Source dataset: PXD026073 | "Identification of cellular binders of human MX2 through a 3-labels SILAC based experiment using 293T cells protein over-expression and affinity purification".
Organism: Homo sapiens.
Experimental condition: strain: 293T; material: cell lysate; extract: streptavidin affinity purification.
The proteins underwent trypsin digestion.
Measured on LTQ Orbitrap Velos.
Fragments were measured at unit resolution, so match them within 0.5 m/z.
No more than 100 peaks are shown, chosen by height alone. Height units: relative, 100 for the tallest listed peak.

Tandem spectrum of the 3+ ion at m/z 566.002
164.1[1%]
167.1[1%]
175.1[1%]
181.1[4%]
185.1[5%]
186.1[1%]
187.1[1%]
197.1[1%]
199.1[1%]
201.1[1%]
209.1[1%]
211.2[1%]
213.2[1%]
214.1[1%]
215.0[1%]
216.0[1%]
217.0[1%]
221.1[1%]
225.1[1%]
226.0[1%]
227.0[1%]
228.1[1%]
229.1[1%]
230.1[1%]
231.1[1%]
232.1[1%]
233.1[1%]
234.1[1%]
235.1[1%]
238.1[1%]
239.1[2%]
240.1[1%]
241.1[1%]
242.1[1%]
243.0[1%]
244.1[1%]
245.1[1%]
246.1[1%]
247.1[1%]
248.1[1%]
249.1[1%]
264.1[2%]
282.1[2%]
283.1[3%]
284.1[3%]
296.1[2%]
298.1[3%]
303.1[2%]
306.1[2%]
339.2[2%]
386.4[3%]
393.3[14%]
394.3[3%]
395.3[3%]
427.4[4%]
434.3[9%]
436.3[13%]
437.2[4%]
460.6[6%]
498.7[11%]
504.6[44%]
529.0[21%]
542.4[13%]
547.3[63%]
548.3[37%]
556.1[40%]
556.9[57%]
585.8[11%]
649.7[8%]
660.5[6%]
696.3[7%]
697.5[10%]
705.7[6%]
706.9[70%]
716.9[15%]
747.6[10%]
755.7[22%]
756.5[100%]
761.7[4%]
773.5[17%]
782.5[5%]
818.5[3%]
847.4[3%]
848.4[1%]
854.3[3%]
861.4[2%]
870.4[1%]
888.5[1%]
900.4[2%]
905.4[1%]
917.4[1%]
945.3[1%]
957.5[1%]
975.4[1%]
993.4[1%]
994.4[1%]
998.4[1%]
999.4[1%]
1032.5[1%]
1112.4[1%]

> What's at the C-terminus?
Lysine (K).

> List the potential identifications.
ALVNQLHER[Label:13C(6)]VEHIK[Label:2H(4)]
Probability correct: 0.99

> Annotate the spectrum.
y12++ 756.5
y11++ 706.9
y12+++ 504.6
b13++ or y6-H2O 773.5
b12++ 716.9
y13+++ 542.4
y9++ 585.8
y12-H2O++ 747.6
y10++ 649.7
b2 185.1
b3 284.1

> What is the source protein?
Methylcrotonoyl-CoA carboxylase beta chain, mitochondrial (MCCC2, Q9HCC0), residues 51 to 64.